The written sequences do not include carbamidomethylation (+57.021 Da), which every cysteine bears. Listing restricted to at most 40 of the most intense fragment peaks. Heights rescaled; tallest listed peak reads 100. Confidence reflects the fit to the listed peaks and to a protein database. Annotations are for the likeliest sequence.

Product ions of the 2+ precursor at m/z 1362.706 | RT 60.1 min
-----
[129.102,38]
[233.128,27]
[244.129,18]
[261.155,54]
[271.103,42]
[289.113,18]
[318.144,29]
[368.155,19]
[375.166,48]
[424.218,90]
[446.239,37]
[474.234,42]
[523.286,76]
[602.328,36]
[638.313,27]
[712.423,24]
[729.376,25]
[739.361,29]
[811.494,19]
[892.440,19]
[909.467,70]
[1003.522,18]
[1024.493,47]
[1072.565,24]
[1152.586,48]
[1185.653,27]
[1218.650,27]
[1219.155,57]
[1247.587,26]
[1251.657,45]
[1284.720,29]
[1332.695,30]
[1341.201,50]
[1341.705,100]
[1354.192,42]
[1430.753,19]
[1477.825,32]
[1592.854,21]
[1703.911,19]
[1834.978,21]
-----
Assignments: y1-H2O (129.102) | y2-NH3 (244.129) | y2 (261.155) | b3-H2O (271.103) | b3 (289.113) | int(PYG) (318.144) | b4-H2O (368.155) | int(PYGG) (375.166) | y3 (424.218) | int(PYGGV) (474.234) | y4 (523.286) | int(PYGGVK) (602.328) | y5 (638.313) | y6 (739.361) | y8-NH3 (892.440) | y8 (909.467) | b10 (1003.522) | y9 (1024.493) | y10 (1152.586) | y22(2+) (1218.650) | y22(2+) iso1 (1219.155) | b12 (1247.587) | y11 (1251.657) | precursor-NH3(2+) (1354.192) | y13 (1477.825) | y14 (1592.854) | y16 (1834.978)
Top candidate: (+43.01)-GSTPYGGVKLEDLIVKDGLTDVYNK
Confidence: secure, 99%
Elemental formula: C121H194N30O41
Theoretical neutral mass: 2723.4018 Da
Explained intensity: 71%
Bond coverage: 14 of 24
Organism: Homo sapiens
Neutral mass: 2723.397 Da
Residues the ladder does not order: G1-T3, P4-K9, G18-L19, N24-K25

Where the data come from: Taxonomy: Homo sapiens. The sample: clinical group: histologically normal; time: fetal; material: testis; extract: basic reversed-phase peptide fractionation; method: basic reversed-phase fractionation, LTQ Orbitrap Elite; fraction: 25. The proteins were cleaved with trypsin. Precursors were fragmented using HCD.